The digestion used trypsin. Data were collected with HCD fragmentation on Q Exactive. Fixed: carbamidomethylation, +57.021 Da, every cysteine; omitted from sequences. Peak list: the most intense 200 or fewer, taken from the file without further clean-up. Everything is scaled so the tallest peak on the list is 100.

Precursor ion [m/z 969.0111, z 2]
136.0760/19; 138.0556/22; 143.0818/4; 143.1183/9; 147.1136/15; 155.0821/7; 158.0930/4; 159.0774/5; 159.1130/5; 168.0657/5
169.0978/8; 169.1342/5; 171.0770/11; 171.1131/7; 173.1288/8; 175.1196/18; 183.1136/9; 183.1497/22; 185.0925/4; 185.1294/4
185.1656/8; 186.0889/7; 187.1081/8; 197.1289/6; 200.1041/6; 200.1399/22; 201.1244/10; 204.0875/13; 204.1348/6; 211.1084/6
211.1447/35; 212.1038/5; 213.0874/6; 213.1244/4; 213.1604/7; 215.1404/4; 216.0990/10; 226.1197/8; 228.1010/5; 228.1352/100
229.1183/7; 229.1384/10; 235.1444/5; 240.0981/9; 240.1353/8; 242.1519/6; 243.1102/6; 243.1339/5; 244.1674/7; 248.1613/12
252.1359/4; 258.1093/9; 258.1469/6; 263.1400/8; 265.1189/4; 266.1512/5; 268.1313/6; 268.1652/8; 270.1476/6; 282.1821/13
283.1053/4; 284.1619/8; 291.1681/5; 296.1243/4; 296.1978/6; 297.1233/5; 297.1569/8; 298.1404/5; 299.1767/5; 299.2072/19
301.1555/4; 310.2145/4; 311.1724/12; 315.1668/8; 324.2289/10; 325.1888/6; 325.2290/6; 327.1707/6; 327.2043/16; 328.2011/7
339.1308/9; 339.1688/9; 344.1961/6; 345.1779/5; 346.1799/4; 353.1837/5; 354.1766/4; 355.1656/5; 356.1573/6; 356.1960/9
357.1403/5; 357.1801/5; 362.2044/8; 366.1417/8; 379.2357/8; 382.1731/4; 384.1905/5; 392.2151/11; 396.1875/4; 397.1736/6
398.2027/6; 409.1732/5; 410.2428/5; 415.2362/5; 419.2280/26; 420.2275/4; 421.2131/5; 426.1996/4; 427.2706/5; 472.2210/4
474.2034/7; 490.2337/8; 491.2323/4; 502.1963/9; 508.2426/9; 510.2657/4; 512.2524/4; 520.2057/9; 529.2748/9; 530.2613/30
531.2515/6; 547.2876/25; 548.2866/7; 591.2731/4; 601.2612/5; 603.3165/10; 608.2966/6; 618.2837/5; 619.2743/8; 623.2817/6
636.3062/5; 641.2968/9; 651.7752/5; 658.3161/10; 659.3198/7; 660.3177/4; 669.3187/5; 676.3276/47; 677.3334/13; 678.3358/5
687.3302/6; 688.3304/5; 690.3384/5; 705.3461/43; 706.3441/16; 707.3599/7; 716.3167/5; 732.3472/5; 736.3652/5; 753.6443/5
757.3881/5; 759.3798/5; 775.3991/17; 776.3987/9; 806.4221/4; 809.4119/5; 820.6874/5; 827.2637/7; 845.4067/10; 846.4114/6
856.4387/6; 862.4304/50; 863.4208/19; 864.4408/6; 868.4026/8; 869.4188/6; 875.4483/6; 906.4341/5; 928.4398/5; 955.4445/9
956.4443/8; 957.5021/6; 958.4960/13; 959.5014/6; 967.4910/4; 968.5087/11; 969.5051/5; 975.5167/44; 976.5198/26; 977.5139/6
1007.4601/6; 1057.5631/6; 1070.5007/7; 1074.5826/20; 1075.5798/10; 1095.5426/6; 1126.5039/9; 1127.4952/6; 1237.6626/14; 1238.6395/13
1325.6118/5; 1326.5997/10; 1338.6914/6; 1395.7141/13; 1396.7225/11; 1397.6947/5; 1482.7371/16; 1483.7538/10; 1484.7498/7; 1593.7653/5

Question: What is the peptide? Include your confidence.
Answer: GGIVQSGTYVLSVEQGNTK (99%)

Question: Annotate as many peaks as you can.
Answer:
ion	m/z
immonium Y	136.0760
internal-GI-CO	143.1183
y1+	147.1136
internal-QG-CO	158.0930
internal-GT	159.0774
internal-GI	171.1131
internal-LS-CO	173.1288
internal-LS-H2O	183.1136
internal-IV-CO	185.1656
internal-QG	186.0889
a3+	200.1399
internal-LS	201.1244
internal-VE-H2O	211.1084
internal-IV	213.1604
internal-QS	216.0990
b3+	228.1352
internal-VE	229.1183
b3+ iso1	229.1384
internal-YV-CO	235.1444
internal-EQ-H2O	240.0981
y2+	248.1613
internal-EQ	258.1093
internal-YV	263.1400
internal-TY	265.1189
internal-VQS-H2O	297.1569
a4+	299.2072
internal-VQS	315.1668
b4+	327.2043
internal-VEQ-H2O	339.1688
y3-H2O+	344.1961
y3-NH3+	345.1779
internal-VEQ	357.1801
y3+	362.2044
internal-SGTY	409.1732
y4+	419.2280
y4+ iso1	420.2275
internal-GTYV	421.2131
y5-H2O+	529.2748
y5-NH3+	530.2613
y5+	547.2876
y5+ iso1	548.2866
y6-H2O+	658.3161
y6-H2O+ iso1	659.3198
y6-H2O+ iso2	660.3177
y6+	676.3276
y6+ iso1	677.3334
y6+ iso2	678.3358
y7-H2O+	757.3881
y7+	775.3991
y7+ iso1	776.3987
y8+	862.4304
b9+	863.4208
y9-H2O+	957.5021
y9-NH3+	958.4960
y9-NH3+ iso1	959.5014
y9+	975.5167
y9+ iso1	976.5198
b11-H2O+	1057.5631
y10+	1074.5826
y10+ iso1	1075.5798
y11+	1237.6626
y12+	1338.6914
y13+	1395.7141
y13+ iso1	1396.7225
y14+	1482.7371
y15-NH3+	1593.7653
Likely also present: VSVPLIAQGNSYPSETSGK (2+, m/z 967.51): b2+ 187.1081, y2+ 204.1348, y3+ 291.1681, y4+ 392.2151, y7+ 705.3461, y8+ 868.4026, y9+ 955.4445, y11+ 1126.5039